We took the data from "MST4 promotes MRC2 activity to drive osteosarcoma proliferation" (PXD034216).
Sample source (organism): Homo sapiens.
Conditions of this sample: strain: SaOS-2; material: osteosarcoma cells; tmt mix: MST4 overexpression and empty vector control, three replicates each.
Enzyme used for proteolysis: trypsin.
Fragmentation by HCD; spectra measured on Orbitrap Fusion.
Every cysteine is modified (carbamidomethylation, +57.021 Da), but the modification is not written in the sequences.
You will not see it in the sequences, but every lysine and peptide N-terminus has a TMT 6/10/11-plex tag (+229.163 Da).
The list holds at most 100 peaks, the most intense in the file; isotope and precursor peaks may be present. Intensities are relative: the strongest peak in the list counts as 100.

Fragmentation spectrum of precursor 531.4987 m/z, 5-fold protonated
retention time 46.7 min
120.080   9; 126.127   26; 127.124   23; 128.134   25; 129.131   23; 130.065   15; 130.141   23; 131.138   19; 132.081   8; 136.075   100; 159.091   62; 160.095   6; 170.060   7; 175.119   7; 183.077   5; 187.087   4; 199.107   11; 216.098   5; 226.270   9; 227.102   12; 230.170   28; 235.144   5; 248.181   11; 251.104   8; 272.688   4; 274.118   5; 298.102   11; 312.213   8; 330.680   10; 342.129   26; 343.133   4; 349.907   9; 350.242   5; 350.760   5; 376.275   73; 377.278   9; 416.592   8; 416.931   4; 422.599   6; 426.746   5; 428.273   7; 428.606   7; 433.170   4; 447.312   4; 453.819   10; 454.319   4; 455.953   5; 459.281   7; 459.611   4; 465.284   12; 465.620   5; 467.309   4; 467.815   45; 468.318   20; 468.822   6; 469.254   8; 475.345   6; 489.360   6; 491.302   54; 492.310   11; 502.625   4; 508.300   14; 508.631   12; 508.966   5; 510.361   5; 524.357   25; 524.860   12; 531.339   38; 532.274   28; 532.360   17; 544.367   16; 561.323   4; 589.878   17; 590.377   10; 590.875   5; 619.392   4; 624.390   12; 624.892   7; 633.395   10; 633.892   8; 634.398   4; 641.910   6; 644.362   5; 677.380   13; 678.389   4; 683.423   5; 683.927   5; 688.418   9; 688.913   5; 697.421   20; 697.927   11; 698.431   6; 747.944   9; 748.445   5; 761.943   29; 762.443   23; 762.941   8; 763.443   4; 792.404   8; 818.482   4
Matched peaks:
m/z 376.275: y1 +K
m/z 491.302: y2 +D
m/z 677.380: y3 +W
m/z 792.404: y4 +D
m/z 350.760: b2^2 +IK
m/z 467.815: b4^2 +PH
m/z 312.213: b4^3
m/z 524.357: b5^2 +L
m/z 349.907: b5^3
m/z 589.878: b6^2 +M
m/z 633.395: b7^2 +S
m/z 422.599: b7^3
m/z 697.421: b8^2 +Q
m/z 465.284: b8^3
m/z 761.943: b9^2 +E
m/z 508.300: b9^3
m/z 818.482: b10^2 +L
m/z 330.680: y3-NH3^2
m/z 624.390: b7-H2O^2
m/z 688.418: b8-H2O^2
m/z 199.107: int. PE-CO
m/z 216.098: int. SQ
m/z 227.102: int. PE
m/z 342.129: int. PED
m/z 159.091: imm(W)
m/z 230.170: whole tag
m/z 126.127: reporter
m/z 127.124: reporter
m/z 128.134: reporter
m/z 129.131: reporter
m/z 130.141: reporter
m/z 131.138: reporter
m/z 160.095: imm(W) isotope
m/z 343.133: int. PED isotope
m/z 350.242: b5^3 isotope
m/z 377.278: y1 isotope
m/z 465.620: b8^3 isotope
m/z 468.318: b4^2 isotope
m/z 468.822: b4^2 2nd isotope
m/z 492.310: y2 isotope
m/z 508.631: b9^3 isotope
m/z 508.966: b9^3 2nd isotope
m/z 524.860: b5^2 isotope
m/z 590.377: b6^2 isotope
m/z 590.875: b6^2 2nd isotope
m/z 624.892: b7-H2O^2 isotope
m/z 633.892: b7^2 isotope
m/z 634.398: b7^2 2nd isotope
m/z 678.389: y3 isotope
m/z 688.913: b8-H2O^2 isotope
m/z 697.927: b8^2 isotope
m/z 698.431: b8^2 2nd isotope
m/z 762.443: b9^2 isotope
m/z 762.941: b9^2 2nd isotope
m/z 763.443: b9^2 3rd isotope
Shortlist:
#1 IKPHLMSQELPEDWDK (prob. 0.99)
Modifications: only the fixed ones
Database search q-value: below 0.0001
Protein: Protein disulfide-isomerase (P4HB, P07237)
Organism: Homo sapiens
Neutral mass: 2652.457 Da